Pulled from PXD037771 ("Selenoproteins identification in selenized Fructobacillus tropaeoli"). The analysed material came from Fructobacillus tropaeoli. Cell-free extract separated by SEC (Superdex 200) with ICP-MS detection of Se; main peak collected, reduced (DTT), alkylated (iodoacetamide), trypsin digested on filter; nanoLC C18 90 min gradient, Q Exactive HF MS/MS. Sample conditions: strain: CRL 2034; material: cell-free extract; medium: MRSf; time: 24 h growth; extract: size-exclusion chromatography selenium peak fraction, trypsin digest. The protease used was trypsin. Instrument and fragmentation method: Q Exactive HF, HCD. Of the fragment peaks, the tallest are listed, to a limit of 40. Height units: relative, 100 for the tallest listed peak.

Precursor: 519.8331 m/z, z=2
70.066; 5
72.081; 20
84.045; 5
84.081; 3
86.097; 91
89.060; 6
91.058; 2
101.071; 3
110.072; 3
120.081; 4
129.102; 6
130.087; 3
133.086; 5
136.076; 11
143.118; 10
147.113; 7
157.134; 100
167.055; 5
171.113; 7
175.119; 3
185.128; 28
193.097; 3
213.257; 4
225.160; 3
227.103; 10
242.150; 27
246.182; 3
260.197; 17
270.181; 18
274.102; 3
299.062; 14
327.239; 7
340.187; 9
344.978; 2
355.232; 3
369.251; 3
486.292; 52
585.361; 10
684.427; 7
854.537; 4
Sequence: AIGLVVPELK
P(correct): 99%
PTMs: none
Precursor mass error: +3.0 ppm
Matched intensity: 86%
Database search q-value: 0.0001
From protein: Glyceraldehyde-3-phosphate dehydrogenase (gapA1, A0A3F3H9C5)
Residues: 219-228
Precursor neutral mass: 1037.652 Da
Order not shown by the fragments: A1-I2, P7-E8
Labelled peaks: 70.066 -> P immonium | 72.081 -> V immonium | 84.045 -> E-H2O immonium | 84.081 -> K-NH3 immonium | 86.097 -> L/I immonium | 129.102 -> y1-H2O | 130.087 -> y1-NH3 | 143.118 -> internal IG-CO | 147.113 -> y1 | 157.134 -> a2 | 171.113 -> internal IG | 185.128 -> b2 | 227.103 -> internal PE | 242.150 -> b3 | 260.197 -> y2 | 270.181 -> internal GLV | 327.239 -> a4 | 340.187 -> internal PEL | 355.232 -> b4 | 369.251 -> internal GLVV | 486.292 -> y4 | 585.361 -> y5 | 684.427 -> y6 | 854.537 -> y8